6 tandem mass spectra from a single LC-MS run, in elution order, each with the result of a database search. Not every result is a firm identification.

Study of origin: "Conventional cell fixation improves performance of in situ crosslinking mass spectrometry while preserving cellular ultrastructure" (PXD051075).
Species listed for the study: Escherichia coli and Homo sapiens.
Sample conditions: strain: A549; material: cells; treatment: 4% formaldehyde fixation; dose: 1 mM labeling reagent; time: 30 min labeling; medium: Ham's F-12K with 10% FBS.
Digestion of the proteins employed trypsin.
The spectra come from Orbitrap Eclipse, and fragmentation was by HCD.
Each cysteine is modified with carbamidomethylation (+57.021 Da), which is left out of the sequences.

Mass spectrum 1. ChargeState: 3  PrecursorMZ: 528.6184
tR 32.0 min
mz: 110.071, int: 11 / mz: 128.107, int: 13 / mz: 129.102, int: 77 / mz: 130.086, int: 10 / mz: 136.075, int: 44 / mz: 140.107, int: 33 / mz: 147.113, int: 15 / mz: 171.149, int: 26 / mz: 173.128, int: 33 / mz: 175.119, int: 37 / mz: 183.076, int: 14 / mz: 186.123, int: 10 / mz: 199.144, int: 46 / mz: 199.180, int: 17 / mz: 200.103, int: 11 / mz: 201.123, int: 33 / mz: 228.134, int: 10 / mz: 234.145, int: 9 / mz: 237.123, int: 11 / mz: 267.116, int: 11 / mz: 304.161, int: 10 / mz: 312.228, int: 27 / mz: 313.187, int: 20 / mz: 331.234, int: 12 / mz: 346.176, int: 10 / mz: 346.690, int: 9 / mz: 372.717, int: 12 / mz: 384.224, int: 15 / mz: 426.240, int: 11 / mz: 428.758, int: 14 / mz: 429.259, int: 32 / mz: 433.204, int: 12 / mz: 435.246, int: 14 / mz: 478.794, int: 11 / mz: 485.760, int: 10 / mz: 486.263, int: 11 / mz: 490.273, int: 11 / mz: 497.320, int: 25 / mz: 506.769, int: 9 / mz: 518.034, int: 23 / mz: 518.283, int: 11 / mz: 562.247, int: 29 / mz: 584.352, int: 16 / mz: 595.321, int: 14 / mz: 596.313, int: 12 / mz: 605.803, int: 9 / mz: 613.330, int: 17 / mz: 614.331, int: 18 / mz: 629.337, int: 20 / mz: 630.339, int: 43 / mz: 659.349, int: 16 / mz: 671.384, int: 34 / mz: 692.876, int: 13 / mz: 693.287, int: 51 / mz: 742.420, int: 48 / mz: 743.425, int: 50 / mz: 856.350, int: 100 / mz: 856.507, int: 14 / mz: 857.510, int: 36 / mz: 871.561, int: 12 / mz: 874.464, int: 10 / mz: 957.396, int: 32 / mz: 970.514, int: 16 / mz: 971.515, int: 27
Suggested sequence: AQK[Propionyl]QTPMASSPRPK picked at isotope +1
Certainty: 90%
Assigned peaks:
| m/z | ion |
|---|---|
| 129.102 | y1-H2O |
| 130.086 | y1-NH3 |
| 147.113 | y1 |
| 183.076 | b2-NH3 |
| 200.103 | b2 |
| 346.690 | b6-H2O(2+) |
| 384.224 | b3 |
| 485.760 | y9(2+) |
| 486.263 | y9(2+) M+1 |
| 497.320 | y4 |
| 584.352 | y5 |
| 595.321 | b5-H2O |
| 613.330 | b5 |
| 614.331 | b5 M+1 |
| 671.384 | y6 |
| 742.420 | y7 |
| 743.425 | y7 M+1 |
| 970.514 | y9 |
| 971.515 | y9 M+1 |

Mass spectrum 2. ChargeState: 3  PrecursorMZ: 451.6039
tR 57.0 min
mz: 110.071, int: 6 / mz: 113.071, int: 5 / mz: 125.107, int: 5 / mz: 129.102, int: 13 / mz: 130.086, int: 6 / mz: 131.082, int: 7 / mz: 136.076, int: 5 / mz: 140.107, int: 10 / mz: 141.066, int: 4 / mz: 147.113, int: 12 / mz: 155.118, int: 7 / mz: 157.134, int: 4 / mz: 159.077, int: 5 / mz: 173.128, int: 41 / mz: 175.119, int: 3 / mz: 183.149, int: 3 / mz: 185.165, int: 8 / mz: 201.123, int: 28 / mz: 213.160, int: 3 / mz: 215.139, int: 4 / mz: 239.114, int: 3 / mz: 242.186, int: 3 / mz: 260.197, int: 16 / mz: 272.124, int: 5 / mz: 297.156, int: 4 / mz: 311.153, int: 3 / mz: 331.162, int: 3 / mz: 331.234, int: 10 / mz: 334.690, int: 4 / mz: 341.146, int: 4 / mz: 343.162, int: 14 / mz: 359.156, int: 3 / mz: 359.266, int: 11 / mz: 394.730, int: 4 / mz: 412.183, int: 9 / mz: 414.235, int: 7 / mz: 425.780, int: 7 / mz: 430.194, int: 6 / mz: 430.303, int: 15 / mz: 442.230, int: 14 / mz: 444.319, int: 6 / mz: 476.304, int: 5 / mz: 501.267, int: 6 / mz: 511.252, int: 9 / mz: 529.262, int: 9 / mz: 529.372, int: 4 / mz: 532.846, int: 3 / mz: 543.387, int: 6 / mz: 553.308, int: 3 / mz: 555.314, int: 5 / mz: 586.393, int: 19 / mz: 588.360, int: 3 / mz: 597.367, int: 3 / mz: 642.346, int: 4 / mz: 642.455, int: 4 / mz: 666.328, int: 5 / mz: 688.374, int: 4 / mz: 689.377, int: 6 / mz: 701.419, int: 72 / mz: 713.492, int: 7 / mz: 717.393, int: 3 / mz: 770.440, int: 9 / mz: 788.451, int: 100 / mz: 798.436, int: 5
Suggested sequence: GTEITHAVVIK[Propionyl]K picked at isotope +1
Certainty: 90%
Assigned peaks:
| m/z | ion |
|---|---|
| 110.071 | immonium H |
| 129.102 | y1-H2O |
| 130.086 | y1-NH3 |
| 131.082 | a2 |
| 141.066 | b2-H2O |
| 147.113 | y1 |
| 159.077 | b2 |
| 311.153 | b6-H2O(2+) |
| 331.234 | y2 |
| 425.780 | y7(2+) |
| 444.319 | y3 |
| 476.304 | y8(2+) |
| 532.846 | y9(2+) |
| 543.387 | y4 |
| 588.360 | y10-H2O(2+) |
| 597.367 | y10(2+) |
| 642.455 | y5 |
| 713.492 | y6 |

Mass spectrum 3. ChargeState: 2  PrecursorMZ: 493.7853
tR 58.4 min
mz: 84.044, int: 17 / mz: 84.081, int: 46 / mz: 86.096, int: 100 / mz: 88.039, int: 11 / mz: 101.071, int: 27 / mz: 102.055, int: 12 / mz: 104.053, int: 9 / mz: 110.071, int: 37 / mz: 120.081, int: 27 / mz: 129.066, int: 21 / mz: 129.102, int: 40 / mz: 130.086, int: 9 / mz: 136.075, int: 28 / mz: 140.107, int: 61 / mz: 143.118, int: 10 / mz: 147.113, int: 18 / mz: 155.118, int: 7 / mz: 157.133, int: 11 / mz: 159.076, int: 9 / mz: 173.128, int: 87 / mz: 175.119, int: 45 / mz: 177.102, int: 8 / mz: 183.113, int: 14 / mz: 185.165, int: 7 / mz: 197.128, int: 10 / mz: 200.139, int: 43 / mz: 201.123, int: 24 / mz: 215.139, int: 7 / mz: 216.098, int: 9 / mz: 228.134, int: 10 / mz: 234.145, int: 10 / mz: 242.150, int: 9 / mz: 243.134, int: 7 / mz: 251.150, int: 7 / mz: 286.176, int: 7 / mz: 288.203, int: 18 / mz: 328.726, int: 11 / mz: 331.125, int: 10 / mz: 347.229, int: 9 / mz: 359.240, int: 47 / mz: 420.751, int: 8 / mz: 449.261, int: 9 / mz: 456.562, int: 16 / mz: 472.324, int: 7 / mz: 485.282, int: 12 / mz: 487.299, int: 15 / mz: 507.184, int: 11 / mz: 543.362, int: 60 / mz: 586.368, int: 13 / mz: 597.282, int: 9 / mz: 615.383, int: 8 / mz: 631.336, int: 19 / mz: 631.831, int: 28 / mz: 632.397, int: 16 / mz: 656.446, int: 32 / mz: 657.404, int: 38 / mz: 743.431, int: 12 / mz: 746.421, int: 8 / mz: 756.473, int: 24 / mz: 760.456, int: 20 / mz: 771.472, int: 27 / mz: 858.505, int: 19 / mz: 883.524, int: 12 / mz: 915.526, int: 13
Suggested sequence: AGSDLK[Propionyl]ALR
Certainty: 90%
Assigned peaks:
| m/z | ion |
|---|---|
| 86.096 | immonium L/I |
| 88.039 | immonium D |
| 101.071 | a2 |
| 129.066 | b2 |
| 175.119 | y1 |
| 216.098 | b3 |
| 288.203 | y2 |
| 328.726 | y5(2+) |
| 331.125 | b4 |
| 359.240 | y3 |
| 420.751 | y7-H2O(2+) |
| 449.261 | y8-H2O(2+) |
| 543.362 | y4 |
| 656.446 | y5 |
| 771.472 | y6 |
| 858.505 | y7 |
| 915.526 | y8 |

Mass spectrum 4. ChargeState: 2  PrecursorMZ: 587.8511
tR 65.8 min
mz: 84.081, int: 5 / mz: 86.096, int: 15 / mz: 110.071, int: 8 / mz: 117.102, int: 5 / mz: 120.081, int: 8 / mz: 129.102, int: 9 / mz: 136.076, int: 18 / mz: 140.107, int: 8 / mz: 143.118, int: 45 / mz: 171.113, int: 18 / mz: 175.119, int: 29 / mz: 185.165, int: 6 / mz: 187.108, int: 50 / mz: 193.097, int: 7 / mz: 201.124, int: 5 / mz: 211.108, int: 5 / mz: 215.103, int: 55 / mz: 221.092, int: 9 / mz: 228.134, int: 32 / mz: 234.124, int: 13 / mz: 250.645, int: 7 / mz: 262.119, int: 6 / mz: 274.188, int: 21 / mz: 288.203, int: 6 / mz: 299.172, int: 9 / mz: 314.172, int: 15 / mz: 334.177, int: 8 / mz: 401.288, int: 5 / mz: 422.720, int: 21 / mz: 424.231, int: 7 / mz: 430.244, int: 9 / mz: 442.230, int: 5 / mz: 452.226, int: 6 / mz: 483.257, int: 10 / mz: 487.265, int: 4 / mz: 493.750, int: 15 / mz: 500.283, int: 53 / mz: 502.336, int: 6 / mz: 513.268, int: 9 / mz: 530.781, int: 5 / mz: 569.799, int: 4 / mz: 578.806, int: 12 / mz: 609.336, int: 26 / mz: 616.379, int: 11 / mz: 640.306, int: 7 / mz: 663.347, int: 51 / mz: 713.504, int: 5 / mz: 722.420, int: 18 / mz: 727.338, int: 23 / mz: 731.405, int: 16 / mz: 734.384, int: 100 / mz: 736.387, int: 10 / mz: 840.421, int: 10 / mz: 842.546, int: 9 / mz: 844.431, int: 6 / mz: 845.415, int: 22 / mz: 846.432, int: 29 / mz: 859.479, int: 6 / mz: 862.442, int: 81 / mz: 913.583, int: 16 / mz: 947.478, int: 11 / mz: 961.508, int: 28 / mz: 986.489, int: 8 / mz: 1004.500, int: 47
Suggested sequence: NFAELKIK[Propionyl]R
Certainty: 25%
Alternatives: NFAELK[Propionyl]IKR (10%)
Assigned peaks, assuming the first:
| m/z | ion |
|---|---|
| 84.081 | immonium K-NH3 |
| 86.096 | immonium L/I |
| 120.081 | immonium F |
| 175.119 | y1 |
| 234.124 | a2 |
| 262.119 | b2 |
| 713.504 | y5 |
| 842.546 | y6 |
| 913.583 | y7 |

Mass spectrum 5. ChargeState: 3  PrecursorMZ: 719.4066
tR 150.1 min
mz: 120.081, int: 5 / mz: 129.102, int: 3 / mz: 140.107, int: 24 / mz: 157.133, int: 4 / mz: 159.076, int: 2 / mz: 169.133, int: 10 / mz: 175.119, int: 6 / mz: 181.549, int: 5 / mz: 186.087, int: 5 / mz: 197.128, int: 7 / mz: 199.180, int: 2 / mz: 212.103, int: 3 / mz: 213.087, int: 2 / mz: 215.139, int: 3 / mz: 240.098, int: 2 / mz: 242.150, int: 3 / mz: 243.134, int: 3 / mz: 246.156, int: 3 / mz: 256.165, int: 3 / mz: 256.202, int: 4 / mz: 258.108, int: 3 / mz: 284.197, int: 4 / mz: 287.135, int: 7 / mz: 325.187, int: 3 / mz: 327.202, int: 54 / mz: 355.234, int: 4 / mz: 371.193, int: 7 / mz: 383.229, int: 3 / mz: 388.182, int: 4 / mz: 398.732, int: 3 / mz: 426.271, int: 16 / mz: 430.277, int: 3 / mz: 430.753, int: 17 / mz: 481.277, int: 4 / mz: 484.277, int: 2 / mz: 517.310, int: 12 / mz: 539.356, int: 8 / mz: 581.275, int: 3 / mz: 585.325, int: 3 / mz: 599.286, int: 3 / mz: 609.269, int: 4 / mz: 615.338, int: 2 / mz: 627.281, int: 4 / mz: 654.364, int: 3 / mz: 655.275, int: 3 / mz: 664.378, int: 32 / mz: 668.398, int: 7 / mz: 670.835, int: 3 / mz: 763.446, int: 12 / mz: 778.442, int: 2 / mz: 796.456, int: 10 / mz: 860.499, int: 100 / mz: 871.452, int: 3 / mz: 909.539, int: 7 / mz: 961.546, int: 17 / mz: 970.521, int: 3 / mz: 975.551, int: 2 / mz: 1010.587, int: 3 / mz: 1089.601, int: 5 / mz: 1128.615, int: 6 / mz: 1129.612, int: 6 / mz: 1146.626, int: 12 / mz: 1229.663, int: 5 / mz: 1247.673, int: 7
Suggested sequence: AAK[Propionyl]VLEQLTGQTPVFSK[Propionyl]AR
Certainty: 90%
Assigned peaks:
| m/z | ion |
|---|---|
| 120.081 | immonium F |
| 159.076 | internal TG |
| 169.133 | internal PV-CO |
| 175.119 | y1 |
| 186.087 | internal GQ |
| 197.128 | internal PV |
| 215.139 | internal LT |
| 240.098 | internal EQ-H2O |
| 242.150 | internal QL |
| 243.134 | internal LE |
| 246.156 | y2 |
| 256.165 | internal AK[Propionyl] |
| 256.202 | internal K[Propionyl]V-CO |
| 258.108 | internal EQ |
| 284.197 | internal K[Propionyl]V |
| 287.135 | internal TGQ |
| 327.202 | b3 |
| 355.234 | internal AK[Propionyl]V |
| 371.193 | internal LEQ |
| 388.182 | internal TGQT |
| 398.732 | b7(2+) |
| 426.271 | b4 |
| 430.277 | y3 |
| 430.753 | y7(2+) |
| 481.277 | y8(2+) |
| 484.277 | internal LEQL |
| 517.310 | y4 |
| 539.356 | b5 |
| 615.338 | y11-H2O(2+) |
| 664.378 | y5 |
| 668.398 | b6 |
| 763.446 | y6 |
| 778.442 | b7-H2O |
| 796.456 | b7 |
| 860.499 | y7 |
| 909.539 | b8 |
| 961.546 | y8 |
| 1010.587 | b9 |
| 1089.601 | y9 |
| 1128.615 | y10-H2O |
| 1129.612 | y10-H2O M+1 |
| 1146.626 | y10 |
| 1229.663 | y11-H2O |
| 1247.673 | y11 |

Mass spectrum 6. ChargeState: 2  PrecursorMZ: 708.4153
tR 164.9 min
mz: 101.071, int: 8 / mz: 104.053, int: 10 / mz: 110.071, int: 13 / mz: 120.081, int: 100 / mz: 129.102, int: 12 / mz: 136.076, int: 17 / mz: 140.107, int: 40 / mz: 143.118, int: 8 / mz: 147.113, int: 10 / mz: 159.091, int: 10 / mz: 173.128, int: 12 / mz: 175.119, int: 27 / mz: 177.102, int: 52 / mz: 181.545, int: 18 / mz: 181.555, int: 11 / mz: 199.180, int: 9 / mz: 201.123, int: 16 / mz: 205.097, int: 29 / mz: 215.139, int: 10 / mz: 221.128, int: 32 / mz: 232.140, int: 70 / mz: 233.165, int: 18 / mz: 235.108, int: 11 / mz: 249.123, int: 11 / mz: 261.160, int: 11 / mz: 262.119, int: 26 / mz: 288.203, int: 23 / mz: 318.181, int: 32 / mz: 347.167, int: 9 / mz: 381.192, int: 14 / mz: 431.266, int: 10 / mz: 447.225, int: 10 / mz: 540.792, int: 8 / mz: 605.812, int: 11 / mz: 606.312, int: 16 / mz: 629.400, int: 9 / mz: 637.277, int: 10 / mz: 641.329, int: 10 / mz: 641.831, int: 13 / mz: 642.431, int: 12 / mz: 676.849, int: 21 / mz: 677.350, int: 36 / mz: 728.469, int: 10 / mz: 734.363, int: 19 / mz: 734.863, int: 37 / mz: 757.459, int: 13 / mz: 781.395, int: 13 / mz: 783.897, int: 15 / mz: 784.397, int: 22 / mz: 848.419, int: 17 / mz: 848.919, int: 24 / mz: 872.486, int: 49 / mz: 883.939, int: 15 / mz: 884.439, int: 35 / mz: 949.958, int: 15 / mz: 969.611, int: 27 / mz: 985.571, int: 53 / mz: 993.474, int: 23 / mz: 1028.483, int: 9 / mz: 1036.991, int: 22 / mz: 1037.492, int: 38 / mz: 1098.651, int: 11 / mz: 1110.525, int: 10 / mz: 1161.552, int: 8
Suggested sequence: GLFIIDDK[Propionyl]GILR
Certainty: 90%
Assigned peaks:
| m/z | ion |
|---|---|
| 120.081 | immonium F |
| 143.118 | a2 |
| 175.119 | y1 |
| 288.203 | y2 |
| 318.181 | b3 |
| 431.266 | b4 |
| 642.431 | y5 |
| 757.459 | y6 |
| 872.486 | y7 |
| 985.571 | y8 |
| 1098.651 | y9 |